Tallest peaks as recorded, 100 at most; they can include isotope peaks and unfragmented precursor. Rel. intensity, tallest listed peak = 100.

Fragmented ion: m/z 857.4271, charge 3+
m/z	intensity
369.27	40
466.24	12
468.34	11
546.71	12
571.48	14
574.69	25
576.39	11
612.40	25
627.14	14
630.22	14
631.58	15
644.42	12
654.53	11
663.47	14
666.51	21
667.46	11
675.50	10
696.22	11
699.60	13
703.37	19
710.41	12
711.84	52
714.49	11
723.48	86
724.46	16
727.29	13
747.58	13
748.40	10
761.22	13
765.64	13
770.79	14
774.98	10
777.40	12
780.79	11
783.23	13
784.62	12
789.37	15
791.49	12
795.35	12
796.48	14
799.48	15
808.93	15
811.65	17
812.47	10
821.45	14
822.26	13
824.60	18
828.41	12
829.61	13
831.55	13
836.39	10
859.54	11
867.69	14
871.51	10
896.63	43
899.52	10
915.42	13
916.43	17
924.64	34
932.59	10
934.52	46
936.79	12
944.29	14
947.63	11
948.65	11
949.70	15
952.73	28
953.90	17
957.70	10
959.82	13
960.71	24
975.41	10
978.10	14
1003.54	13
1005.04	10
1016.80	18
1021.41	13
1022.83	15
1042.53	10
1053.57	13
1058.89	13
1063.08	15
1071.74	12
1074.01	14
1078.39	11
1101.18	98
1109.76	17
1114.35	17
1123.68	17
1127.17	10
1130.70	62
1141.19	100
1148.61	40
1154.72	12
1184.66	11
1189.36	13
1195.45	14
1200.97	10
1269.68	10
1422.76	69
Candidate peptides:
1. EC[+57.0215]PSRPPQPVPN[+0.9840]SSSLLGSLFGSR (very likely, 95%)
Mods: carbamidomethylation on C2 and deamidation on N12
Precursor error: -0.0 ppm
Fragment matches:
  369.27 b3-H2O
  466.24 y4
  630.22 b5
  663.47 y13++
  666.51 y6
  667.46 y6 M+1
  710.41 b6-NH3
  711.84 y14++
  723.48 y7
  727.29 b6
  811.65 b15++
  824.60 b7
  836.39 y8
  924.64 b17++
  934.52 b8-H2O
  949.70 y9
  1123.68 y11
  1130.70 b10-H2O
  1141.19 y22++
  1148.61 b10
  1422.76 y14

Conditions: The study's record names Mus musculus and Rattus norvegicus. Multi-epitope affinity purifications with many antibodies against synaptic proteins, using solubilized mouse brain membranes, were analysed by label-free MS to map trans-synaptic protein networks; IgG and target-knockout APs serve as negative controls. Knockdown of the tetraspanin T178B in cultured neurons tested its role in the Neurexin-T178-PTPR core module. The proteins underwent trypsin digestion. Fragment m/z values are accurate only to about 0.5.